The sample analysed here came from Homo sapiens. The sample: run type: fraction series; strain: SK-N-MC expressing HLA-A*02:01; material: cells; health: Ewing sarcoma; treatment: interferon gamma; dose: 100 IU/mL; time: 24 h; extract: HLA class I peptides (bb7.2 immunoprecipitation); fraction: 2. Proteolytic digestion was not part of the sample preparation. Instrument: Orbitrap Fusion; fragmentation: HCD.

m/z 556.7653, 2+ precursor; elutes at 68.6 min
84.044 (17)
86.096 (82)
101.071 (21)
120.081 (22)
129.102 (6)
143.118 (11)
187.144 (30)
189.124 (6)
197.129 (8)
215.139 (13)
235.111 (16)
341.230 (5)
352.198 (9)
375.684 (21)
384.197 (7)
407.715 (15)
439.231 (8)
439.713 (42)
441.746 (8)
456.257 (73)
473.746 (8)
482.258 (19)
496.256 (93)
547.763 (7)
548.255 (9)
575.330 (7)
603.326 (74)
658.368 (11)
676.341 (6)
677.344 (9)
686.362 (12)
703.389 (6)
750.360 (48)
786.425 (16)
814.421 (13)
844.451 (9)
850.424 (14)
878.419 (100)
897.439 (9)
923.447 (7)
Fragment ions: 84.044 immonium Q-NH3, 86.096 immonium L/I, 101.071 immonium Q, 120.081 immonium F, 235.111 y2, 341.230 b3, 375.684 b6++, 439.231 b4-NH3, 439.713 b7++, 456.257 b4, 496.256 b8++, 547.763 prec-H2O++, 548.255 prec-NH3++, 575.330 a5, 603.326 b5, 686.362 b6-CH4SO, 750.360 b6, 814.421 b7-CH4SO, 850.424 a7, 878.419 b7
Candidates, best first:
#1 RLADFM(ox)QLC (99%)
Modified residues: oxidation on M6 | Theoretical neutral mass: 1111.5154 Da | Precursor error: +0.5 ppm | Matched intensity: 76% | Bond coverage: 6 of 8 | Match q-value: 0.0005 | Protein: Glutathione-specific gamma-glutamylcyclotransferase 1 (CHAC1, Q9BUX1) | Residues: 181-189 | Species: Homo sapiens | Order taken from the database: R1-A3